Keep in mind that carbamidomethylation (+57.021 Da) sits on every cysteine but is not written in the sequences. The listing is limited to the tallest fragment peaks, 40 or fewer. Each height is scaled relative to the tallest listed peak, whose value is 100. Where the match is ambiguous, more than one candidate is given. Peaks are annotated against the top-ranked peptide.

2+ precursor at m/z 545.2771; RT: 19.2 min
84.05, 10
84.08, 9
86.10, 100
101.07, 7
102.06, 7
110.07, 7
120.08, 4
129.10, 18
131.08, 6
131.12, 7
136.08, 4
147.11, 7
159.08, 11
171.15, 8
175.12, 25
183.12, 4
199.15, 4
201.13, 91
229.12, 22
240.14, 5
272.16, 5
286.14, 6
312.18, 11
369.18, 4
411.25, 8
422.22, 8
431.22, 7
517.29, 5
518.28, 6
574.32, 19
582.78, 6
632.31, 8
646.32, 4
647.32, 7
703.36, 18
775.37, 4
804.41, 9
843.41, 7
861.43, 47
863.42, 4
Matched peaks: {"175.12": "y1 +R", "312.18": "y2 +H", "411.25": "y3 +V", "574.32": "y4 +Y", "703.36": "y5 +E", "804.41": "y6 +T", "861.43": "y7 +G", "431.22": "y7++", "229.12": "b2 +DL", "286.14": "b3 +G", "843.41": "y7-H2O", "422.22": "y7-H2O++", "369.18": "b4-H2O", "201.13": "a2", "131.08": "internal-GT-CO", "159.08": "internal-GT", "272.16": "internal-LGT", "84.05": "imm E-H2O", "86.10": "imm L/I", "102.06": "imm E", "110.07": "imm H", "136.08": "imm Y"}
Peptide call: DLGTEYVHR - 99%
Mods: none; Formula: C47H72N14O16; Calculated mass: 1088.5251 Da; Mass error: +13.4 ppm; Intensity explained: 79%; Cleavages seen: 7 of 8; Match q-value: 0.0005; Protein match: Glutaminase kidney isoform, mitochondrial (GLS, O94925); Protein's organism: Homo sapiens; Measured neutral mass: 1088.540 Da; Order not shown by the fragments: D1-L2

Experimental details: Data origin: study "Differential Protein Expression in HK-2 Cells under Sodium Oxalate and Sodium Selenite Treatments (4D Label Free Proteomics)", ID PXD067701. Sampled organism(s): Homo sapiens. Recorded for this sample: strain: HK-2; material: cells. Protease for the digest: trypsin. For these measurements the instrument was Q Exactive and fragmentation was done by HCD.